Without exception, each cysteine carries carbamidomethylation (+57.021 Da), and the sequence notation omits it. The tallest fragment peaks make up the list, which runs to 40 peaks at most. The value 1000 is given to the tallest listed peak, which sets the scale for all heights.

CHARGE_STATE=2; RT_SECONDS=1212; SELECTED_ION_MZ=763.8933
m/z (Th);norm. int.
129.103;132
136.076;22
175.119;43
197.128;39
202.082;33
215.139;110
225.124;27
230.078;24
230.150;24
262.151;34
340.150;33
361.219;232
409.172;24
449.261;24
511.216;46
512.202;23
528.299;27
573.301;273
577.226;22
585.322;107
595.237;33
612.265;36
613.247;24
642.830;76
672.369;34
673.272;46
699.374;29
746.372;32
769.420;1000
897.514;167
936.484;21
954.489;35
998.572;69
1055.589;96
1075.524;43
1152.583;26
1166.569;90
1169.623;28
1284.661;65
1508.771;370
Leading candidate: EIDNGTKPVPDVSR
Confidence in the match: near certain, 99%
Modifications: none | Calculated mass: 1525.7736 Da | Explained intensity: 79% | Bonds covered: 12 of 13 | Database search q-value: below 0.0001 | Observed mass: 1525.772 Da | Residues whose order the peaks leave open: P10-D11
Peak labels: {"y1": 175.119, "y2": 262.151, "y3": 361.219, "y5": 573.301, "y6": 672.369, "y7": 769.420, "y8": 897.514, "y8^2+": 449.261, "y9": 998.572, "y10": 1055.589, "y10^2+": 528.299, "y11": 1169.623, "y11^2+": 585.322, "y12": 1284.661, "y12^2+": 642.830, "y13^2+": 699.374, "b9": 954.489, "b11": 1166.569, "b2-18": 225.124, "b3-18": 340.150, "b5-18": 511.216, "b5-17": 512.202, "b6-18": 612.265, "b6-17": 613.247, "b9-18": 936.484, "a2": 215.139, "int. PV": 197.128, "int. DN-28": 202.082, "int. DN": 230.078, "int. TK": 230.150}

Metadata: This sample is of Sordaria macrospora origin. Sample conditions: strain: R19027 (wild type); genotype: wild type; genome: PRJNA391581; material: mycelium; time: 7 days; medium: BMM liquid medium; method: trypsin digestion, pH 8. Peptides were generated by digestion with trypsin.